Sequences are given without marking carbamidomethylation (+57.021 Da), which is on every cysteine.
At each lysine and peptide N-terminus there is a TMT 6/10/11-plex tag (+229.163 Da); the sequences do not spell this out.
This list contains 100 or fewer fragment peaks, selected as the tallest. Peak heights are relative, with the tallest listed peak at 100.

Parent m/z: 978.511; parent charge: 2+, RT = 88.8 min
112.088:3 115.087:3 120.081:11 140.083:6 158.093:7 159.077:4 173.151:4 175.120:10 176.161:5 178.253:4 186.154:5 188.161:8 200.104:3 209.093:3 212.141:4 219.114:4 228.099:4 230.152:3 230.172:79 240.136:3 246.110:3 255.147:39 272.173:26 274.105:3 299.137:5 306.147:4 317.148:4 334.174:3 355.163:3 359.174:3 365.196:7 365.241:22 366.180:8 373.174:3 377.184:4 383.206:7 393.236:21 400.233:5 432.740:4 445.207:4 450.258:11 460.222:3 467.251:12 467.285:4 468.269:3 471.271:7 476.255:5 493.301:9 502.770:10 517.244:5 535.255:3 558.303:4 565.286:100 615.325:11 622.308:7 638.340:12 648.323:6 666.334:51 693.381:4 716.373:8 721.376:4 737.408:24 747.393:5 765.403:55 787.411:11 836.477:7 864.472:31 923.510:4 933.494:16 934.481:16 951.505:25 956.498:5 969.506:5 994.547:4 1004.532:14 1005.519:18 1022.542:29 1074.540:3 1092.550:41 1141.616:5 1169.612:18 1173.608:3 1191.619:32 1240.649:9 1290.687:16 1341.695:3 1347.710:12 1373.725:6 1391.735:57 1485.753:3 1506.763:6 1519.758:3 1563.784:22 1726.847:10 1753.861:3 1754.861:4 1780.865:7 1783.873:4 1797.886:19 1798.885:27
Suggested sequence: YGDTVVSAFATGSAQPR
Estimated confidence: 0.99
Formula: C83[13C]4H135N22[15N]O28 | Calculated mass: 1954.9951 Da | Explained intensity: 80% | Bonds covered: 16 of 16 | Precursor neutral mass: 1955.007 Da | Residues whose order the peaks leave open: none
Identified fragments: y1 at 175.120 | y2 at 272.173 | y3 at 400.233 | y4 at 471.271 | y5 at 558.303 | y6 at 615.325 | y7 at 716.373 | y8 at 787.411 | y9 at 934.481 | y10 at 1005.519 | y11 at 1092.550 | y12 at 1191.619 | y13 at 1290.687 | y14 at 1391.735 | y15 at 1506.763 | y16 at 1563.784 | b1 at 393.236 | b2 at 450.258 | b3 at 565.286 | b4 at 666.334 | b5 at 765.403 | b6 at 864.472 | b7 at 951.505 | b8 at 1022.542 | b9 at 1169.612 | b10 at 1240.649 | b11 at 1341.695 | b13 at 1485.753 | y1-NH3 at 158.093 | y2-NH3 at 255.147 | y3-NH3 at 383.206 | y11-H2O at 1074.540 | y12-H2O at 1173.608 | y14-H2O at 1373.725 | b4-H2O at 648.323 | b5-H2O at 747.393 | b7-H2O at 933.494 | b8-H2O at 1004.532 | a1 at 365.241 | a4 at 638.340 | a5 at 737.408 | a6 at 836.477 | a7 at 923.510 | a8 at 994.547 | a9 at 1141.616 | precursor-H2O++ at 969.506 | int(SA) at 159.077 | int(AQ) at 200.104 | int(AF) at 219.114 | int(TGS-H2O) at 228.099 | int(TGS) at 246.110 | int(GDT) at 274.105 | int(SAF) at 306.147 | int(ATGS) at 317.148 | int(GDTV) at 373.174 | int(SAFA) at 377.184 | imm R-NH3 at 112.088 | imm F at 120.081 | intact tag at 230.172

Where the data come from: Sampled organism(s): Desulfitobacterium hafniense DCB-2. Conditions of this sample: strain: DCB-2; material: cells; extract: OFF-Gel peptide fraction; fraction: 07. Peptides were generated by digestion with trypsin. MS instrument: Orbitrap Fusion Lumos | fragmentation: HCD.